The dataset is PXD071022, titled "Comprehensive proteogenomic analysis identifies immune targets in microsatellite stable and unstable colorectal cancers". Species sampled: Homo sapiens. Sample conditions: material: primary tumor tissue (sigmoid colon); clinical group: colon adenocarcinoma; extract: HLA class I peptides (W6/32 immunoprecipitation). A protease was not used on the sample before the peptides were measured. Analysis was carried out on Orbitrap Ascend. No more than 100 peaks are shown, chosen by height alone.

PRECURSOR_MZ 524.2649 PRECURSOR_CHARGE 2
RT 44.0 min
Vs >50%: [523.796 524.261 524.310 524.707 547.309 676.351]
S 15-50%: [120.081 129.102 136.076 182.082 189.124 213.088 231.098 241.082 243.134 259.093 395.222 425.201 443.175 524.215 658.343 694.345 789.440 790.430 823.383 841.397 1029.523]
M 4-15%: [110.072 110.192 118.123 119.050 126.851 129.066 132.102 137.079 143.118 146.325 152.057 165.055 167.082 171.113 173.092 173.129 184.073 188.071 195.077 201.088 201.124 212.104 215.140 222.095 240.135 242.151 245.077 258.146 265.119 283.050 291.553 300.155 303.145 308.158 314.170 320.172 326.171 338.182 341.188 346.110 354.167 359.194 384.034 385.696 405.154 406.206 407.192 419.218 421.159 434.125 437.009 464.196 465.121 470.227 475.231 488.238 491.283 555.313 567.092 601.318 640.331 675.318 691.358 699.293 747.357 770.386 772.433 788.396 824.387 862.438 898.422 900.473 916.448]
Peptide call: EELEKTEGL, confident, 99%
Modified residues: none | Theoretical neutral mass: 1046.5132 Da | Explained intensity: 32% | Cleavages seen: 6 of 8 | Protein: PH and SEC7 domain-containing protein 4 (PSD4, Q8NDX1) | Residues: 172-180 | Stretches of unproven order: T6-E7
Peak assignments: 132.102: y1, 171.113: y2-H2O, 189.124: y2, 231.098: a2, 241.082: b2-H2O, 259.093: b2, 300.155: y3-H2O, 354.167: b3-H2O, 359.194: internal EKT, 395.222: y7++, 419.218: y4, 488.238: internal EKTE, 524.261: prec++, 547.309: y5, 658.343: y6-H2O, 676.351: y6, 789.440: y7, 841.397: b7-H2O, 898.422: b8-H2O, 900.473: y8-H2O